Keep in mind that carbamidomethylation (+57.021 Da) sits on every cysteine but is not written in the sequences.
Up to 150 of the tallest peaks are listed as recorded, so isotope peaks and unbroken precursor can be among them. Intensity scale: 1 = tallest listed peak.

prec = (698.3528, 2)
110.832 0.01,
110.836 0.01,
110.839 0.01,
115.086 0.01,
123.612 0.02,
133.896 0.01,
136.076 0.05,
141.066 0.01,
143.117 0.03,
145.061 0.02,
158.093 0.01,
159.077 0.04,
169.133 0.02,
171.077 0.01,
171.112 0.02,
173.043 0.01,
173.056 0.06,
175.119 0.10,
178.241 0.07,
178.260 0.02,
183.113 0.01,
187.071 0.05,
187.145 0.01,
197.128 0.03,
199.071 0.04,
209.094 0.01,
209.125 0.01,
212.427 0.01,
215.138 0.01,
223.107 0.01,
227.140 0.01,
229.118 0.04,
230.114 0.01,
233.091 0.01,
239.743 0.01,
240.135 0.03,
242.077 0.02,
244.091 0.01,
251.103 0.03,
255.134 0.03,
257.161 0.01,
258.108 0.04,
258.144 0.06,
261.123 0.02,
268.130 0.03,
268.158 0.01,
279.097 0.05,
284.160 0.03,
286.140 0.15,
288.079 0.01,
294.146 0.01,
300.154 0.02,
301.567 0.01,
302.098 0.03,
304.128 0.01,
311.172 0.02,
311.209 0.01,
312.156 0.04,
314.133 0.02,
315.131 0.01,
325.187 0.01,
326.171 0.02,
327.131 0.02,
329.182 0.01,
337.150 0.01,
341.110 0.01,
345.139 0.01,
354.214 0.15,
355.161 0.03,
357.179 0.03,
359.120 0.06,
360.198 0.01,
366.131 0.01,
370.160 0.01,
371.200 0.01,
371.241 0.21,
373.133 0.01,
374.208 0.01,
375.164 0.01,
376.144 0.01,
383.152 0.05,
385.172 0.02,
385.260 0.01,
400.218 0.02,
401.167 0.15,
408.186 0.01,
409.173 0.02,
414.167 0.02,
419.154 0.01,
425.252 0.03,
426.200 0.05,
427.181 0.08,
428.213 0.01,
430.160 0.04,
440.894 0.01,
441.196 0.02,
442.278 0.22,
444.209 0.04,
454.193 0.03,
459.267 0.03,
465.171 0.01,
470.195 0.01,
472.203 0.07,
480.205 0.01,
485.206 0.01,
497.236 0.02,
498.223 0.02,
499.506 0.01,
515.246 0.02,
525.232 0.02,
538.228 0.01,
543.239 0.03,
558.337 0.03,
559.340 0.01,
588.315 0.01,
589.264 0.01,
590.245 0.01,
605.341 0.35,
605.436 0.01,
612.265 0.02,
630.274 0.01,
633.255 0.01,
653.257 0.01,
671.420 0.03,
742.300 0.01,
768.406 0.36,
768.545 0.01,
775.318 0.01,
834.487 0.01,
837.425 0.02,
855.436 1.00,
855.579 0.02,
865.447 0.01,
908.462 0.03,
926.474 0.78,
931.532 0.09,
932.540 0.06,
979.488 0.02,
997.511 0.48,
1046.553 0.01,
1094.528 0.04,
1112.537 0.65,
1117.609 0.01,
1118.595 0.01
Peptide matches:
  YDADPYLVVAGGR (confidence 90%)
Neutral mass: 1394.691 Da; Order not fixed by the main ion series: Y1-D2, A10-G12
Fragment annotation: 136.076 imm(Y), 158.093 y1-NH3, 175.119 y1, 251.103 a2, 279.097 b2, 360.198 y4, 459.267 y5, 558.337 y6, 559.340 y6 13C, 671.420 y7, 834.487 y8, 931.532 y9, 932.540 y9 13C, 1046.553 y10, 1117.609 y11

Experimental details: The sample was prepared from Moorella thermoacetica ATCC 39073. The sample: strain: ATCC 39073. Proteins were cut into peptides with trypsin. Precursors were fragmented using HCD; instrument: Orbitrap Fusion Lumos.